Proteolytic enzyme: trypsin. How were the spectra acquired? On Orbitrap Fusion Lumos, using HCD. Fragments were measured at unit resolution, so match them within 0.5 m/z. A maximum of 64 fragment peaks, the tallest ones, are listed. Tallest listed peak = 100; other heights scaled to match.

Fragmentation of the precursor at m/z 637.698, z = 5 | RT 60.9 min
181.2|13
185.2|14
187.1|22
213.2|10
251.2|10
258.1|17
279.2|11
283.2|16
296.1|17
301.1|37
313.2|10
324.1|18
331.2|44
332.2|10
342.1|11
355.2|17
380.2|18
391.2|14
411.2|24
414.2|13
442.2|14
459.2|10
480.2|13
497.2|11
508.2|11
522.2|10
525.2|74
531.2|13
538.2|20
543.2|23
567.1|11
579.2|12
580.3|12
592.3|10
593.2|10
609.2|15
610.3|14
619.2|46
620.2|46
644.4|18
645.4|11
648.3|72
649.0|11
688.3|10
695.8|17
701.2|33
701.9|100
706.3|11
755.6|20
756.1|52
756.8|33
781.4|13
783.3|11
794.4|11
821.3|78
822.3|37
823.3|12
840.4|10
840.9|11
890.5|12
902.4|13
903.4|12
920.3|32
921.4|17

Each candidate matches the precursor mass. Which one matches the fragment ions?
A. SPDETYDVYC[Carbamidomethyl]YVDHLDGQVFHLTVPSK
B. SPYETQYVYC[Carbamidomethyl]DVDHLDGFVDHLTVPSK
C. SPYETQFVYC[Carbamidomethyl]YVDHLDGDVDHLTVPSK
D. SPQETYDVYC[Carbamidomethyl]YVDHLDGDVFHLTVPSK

Choose D, SPQETYDVYC[Carbamidomethyl]YVDHLDGDVFHLTVPSK. b and y ions matched in the spectrum: 6 for A, 13 for B, 9 for C and 19 for D.

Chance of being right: 0.99
Fragment matches: 821.3: b7 | 525.2: b5-H2O | 648.3: y17³⁺ | 756.1: y19³⁺ | 331.2: y3 | 822.3: b7+i | 920.3: b8 | 543.2: b5 | 644.4: y6 | 921.4: b8+i | 296.1: b3-NH3 | 442.2: b4 | 391.2: y7²⁺ | 185.2: b2 | 531.2: y5 | 781.4: y7 | 414.2: a4 | 902.4: b8-H2O | 840.9: y15²⁺ | 706.3: b6 | 688.3: b6-H2O | 313.2: b3 or y3-H2O